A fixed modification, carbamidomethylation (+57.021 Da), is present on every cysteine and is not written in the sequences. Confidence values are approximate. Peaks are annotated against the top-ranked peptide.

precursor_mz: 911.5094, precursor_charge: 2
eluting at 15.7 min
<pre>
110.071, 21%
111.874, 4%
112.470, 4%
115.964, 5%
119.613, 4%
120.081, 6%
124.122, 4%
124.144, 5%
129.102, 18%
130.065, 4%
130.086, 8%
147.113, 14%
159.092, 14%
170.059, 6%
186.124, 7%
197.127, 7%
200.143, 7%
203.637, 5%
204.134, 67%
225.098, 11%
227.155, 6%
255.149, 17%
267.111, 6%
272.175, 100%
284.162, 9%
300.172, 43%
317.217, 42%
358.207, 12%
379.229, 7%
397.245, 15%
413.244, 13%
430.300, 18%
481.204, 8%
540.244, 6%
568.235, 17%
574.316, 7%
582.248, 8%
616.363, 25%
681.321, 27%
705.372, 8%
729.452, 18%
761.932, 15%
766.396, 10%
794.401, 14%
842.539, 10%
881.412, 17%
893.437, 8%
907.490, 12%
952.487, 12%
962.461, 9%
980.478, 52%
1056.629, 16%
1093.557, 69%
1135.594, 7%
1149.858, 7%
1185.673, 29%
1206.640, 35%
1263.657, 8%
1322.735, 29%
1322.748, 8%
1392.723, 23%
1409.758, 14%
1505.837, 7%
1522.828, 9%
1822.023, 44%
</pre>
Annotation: y1 (147.113) | y2 (204.134) | y3 (317.217) | y4 (430.300) | y6 (616.363) | y7 (729.452) | y8 (842.539) | y10 (1056.629) | y11 (1185.673) | y12 (1322.735) | y13 (1409.758) | y13²⁺ (705.372) | y14 (1522.828) | y14²⁺ (761.932) | b2 (300.172) | b6 (766.396) | b7 (881.412) | b8 (980.478) | b9 (1093.557) | b10 (1206.640) | b11 (1263.657) | b12 (1392.723) | y1-H2O (129.102) | y1-NH3 (130.086) | y2-H2O (186.124) | y14-NH3 (1505.837) | b8-H2O (962.461) | a2 (272.175) | a8 (952.487) | internal SH (225.098) | internal HEDV (481.204) | imm H (110.071) | imm W (159.092)
Best candidate: WILSHEDVILGELLGK [almost certain]
Mods: none
Theoretical neutral mass: 1821.0036 Da
Error: +0.3 ppm
Share of listed intensity explained: 72%
Bond coverage: 14 of 15
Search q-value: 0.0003
Precursor neutral mass: 1821.004 Da

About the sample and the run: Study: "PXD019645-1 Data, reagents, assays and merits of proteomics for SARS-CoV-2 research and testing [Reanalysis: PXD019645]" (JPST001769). Protein cleavage by trypsin. Spectra were acquired on Orbitrap Fusion Lumos.